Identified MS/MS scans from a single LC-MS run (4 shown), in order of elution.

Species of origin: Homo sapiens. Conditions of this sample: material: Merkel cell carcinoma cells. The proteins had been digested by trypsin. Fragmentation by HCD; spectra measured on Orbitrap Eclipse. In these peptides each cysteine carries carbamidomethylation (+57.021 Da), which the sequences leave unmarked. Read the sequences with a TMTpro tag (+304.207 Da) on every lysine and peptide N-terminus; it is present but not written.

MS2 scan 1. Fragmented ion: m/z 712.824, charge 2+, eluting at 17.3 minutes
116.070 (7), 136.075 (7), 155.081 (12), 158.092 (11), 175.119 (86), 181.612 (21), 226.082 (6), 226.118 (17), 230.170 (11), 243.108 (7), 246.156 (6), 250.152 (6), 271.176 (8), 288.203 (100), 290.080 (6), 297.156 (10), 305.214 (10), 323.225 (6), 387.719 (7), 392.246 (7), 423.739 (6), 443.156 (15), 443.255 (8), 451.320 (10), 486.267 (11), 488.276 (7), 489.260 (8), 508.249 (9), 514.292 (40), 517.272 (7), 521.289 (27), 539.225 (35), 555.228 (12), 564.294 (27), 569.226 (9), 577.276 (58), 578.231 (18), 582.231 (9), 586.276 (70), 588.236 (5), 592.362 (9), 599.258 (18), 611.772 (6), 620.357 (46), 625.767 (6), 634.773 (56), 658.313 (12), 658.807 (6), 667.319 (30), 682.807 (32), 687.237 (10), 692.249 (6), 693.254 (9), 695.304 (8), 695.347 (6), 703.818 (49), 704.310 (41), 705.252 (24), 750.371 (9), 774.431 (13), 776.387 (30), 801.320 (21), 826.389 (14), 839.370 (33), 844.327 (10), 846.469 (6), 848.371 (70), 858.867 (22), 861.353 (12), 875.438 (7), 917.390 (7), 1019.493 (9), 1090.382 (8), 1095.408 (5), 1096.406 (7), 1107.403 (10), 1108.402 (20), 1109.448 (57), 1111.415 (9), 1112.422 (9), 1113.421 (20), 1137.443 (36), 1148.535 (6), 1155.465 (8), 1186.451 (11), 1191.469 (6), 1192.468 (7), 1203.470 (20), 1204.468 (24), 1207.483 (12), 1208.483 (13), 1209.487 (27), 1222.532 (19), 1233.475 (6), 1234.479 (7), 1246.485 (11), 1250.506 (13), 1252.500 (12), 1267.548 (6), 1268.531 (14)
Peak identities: 175.119 [y1 +R]; 288.203 [y2 +L]; 577.276 [y4 +CE]; 839.370 [y6 +FD]; 586.276 [b3 +GSD[Cation:Na]]; 848.371 [b5 +FD]; 1137.443 [b7 +CE]; 158.092 [y1-NH3]; 271.176 [y2-NH3]; 1109.448 [a7]; 703.818 [p-H2O^2]; 704.310 [p-NH3^2]; 305.214 [intact tag]
Putative peptide: GSDFDCELR with a sodium ion in place of a proton (+21.982 Da); the site is not settled
Estimated confidence: fairly confident, 90%

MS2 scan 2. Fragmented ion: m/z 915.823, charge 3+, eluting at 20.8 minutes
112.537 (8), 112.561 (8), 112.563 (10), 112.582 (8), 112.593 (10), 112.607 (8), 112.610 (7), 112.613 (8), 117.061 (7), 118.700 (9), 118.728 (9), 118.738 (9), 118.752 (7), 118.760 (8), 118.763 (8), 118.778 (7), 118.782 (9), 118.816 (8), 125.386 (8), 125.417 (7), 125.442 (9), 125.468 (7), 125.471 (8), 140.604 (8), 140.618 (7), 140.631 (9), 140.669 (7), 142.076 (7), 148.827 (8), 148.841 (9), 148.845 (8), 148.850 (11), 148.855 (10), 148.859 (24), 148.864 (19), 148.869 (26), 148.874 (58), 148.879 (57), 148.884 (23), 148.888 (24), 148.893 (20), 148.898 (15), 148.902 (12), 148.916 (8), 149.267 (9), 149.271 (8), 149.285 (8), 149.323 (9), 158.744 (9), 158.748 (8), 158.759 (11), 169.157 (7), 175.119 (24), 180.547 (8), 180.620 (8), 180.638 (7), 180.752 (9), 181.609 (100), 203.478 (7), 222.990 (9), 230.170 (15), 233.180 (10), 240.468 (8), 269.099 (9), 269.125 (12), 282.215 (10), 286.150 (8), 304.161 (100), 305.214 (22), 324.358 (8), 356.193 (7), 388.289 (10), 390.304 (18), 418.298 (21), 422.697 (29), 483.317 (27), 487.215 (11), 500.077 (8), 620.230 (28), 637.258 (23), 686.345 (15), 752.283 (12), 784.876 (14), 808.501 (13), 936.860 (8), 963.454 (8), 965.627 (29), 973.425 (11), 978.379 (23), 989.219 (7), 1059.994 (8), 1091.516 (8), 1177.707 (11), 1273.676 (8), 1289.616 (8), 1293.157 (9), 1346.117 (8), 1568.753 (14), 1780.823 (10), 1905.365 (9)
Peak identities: 175.119 [y1 +R]; 304.161 [y2 +E]; 637.258 [y4 +W[Dioxidation]D]; 752.283 [y5 +D]; 978.379 [y7 +PE]; 1568.753 [y10 +ASK]; 784.876 [y10^2]; 1780.823 [y12 +PD]; 418.298 [b1 +I]; 965.627 [b3 +KD]; 483.317 [b3^2]; 1177.707 [b5 +PD]; 286.150 [y2-H2O]; 620.230 [y4-NH3]; 390.304 [a1]; 305.214 [intact tag]
Putative peptide: IKDPDASKPEDW[Dioxidation]DER
Estimated confidence: fairly confident, 90%

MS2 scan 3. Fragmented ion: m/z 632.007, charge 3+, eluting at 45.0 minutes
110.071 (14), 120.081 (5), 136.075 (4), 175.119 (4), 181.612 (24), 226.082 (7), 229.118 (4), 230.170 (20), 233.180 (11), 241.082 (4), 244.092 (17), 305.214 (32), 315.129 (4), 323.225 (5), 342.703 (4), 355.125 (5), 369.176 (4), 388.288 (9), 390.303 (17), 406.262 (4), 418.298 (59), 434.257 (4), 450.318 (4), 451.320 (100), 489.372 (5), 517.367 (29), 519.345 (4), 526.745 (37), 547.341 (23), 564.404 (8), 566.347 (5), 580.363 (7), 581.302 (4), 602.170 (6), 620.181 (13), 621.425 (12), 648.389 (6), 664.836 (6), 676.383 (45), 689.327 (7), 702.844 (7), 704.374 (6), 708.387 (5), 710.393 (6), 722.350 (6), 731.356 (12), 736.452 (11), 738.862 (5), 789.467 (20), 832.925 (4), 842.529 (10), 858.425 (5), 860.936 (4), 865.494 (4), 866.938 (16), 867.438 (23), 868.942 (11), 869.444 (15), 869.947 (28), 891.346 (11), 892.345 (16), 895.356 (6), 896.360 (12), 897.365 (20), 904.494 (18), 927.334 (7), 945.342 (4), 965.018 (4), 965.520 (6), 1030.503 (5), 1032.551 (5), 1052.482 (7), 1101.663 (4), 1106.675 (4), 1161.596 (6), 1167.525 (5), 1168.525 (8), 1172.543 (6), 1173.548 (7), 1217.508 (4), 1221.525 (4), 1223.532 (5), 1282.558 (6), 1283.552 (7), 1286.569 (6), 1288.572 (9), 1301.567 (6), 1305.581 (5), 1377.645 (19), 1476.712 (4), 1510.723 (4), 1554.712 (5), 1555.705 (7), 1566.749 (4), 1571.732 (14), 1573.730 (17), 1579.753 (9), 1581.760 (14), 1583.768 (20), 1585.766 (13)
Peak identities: 451.320 [y1 +K]; 566.347 [y2 +D]; 1052.482 [y6]; 526.745 [y6^2]; 1377.645 [y9 +PLD]; 689.327 [y9^2]; 1476.712 [y10 +V]; 738.862 [y10^2]; 418.298 [b1 +L]; 517.367 [b2 +V]; 842.529 [b5 +PLD]; 390.303 [a1]; 489.372 [a2]; 136.075 [imm(Y)]; 305.214 [intact tag]
Putative peptide: LVPLDYGEDDK and a sodium ion in place of a proton (+21.982 Da), position not fixed by the fragments
Estimated confidence: fairly confident, 90%

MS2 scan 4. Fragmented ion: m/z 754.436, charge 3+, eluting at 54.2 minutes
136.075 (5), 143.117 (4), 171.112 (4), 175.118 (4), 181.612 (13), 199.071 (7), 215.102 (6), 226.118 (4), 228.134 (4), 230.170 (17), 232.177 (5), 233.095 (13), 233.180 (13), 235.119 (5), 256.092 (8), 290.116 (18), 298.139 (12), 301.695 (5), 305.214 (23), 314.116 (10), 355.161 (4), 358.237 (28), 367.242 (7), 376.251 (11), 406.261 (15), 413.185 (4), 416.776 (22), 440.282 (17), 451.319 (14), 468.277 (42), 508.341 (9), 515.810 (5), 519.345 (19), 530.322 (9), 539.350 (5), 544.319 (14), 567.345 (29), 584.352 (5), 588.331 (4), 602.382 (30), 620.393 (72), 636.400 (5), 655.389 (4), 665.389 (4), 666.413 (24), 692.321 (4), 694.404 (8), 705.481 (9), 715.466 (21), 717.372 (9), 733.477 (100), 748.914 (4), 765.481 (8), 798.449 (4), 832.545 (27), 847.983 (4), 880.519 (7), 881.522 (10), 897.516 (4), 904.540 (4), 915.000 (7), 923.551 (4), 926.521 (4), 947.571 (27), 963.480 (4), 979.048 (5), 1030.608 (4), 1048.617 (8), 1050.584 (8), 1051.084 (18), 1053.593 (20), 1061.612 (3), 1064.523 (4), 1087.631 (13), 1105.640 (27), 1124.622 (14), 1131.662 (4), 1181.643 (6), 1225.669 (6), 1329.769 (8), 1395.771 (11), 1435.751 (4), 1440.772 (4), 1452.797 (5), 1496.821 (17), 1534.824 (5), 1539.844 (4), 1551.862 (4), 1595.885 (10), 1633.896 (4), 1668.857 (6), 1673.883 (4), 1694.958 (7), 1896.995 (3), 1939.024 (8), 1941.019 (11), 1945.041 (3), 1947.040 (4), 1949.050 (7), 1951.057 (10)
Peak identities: 451.319 [y1 +K]; 508.341 [y2 +G]; 926.521 [y6]; 1124.622 [y8 +PT]; 1225.669 [y9 +T]; 1395.771 [y11 +GI]; 1496.821 [y12 +T]; 748.914 [y12^2]; 1595.885 [y13 +V]; 798.449 [y13^2]; 1694.958 [y14 +V]; 847.983 [y14^2]; 897.516 [y15^2 +V]; 468.277 [b1 +Y]; 567.345 [b2 +V]; 666.413 [b3 +V]; 765.481 [b4 +V]; 923.551 [b6 +TG]; 440.282 [a1]; 539.350 [a2]; 136.075 [imm(Y)]; 305.214 [intact tag]
Putative peptide: YVVVTGITPTPLGEGK and a sodium ion in place of a proton (+21.982 Da), position not fixed by the fragments
Estimated confidence: fairly confident, 90%